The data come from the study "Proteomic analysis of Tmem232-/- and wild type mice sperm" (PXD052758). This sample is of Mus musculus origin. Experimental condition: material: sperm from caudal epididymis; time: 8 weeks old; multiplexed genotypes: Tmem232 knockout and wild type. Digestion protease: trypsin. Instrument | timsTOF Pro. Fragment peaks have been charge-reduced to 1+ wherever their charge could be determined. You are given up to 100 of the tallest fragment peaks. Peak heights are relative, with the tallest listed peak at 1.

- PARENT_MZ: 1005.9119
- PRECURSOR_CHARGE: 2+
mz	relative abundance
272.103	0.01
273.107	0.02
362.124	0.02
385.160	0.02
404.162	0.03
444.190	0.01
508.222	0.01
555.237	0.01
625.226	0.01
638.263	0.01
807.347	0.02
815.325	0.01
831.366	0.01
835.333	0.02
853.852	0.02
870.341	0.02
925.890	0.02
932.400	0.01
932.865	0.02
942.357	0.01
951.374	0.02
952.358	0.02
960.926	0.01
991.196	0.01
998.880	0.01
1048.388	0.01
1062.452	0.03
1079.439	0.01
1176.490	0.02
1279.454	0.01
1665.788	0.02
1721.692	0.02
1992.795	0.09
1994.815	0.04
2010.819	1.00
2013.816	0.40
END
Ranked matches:
* C[+57.0215]KDSC[+57.0215]LADETQMQHC[+57.0215]K - high
PTMs: carbamidomethylation on C1, carbamidomethylation on C5 and carbamidomethylation on C15
Formula: C77H127N25O30S4
Precursor mass error: +1.4 ppm
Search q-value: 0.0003
Source protein: Beta-defensin (Defb23, Q30KP0)
Location: 34-49
Order not fixed by the main ion series: K2-D3, S4-A7, D8-E9, Q11-C15
Peak labels:
- 272.103: b_2-NH3
- 404.162: b_3
- 555.237: y_4-NH3
- 831.366: y_6
- 835.333: b_7
- 925.890: y_15++
- 932.400: y_7
- 932.865: b_15++
- 1079.439: b_9
- 1176.490: y_9
- 2010.819: parent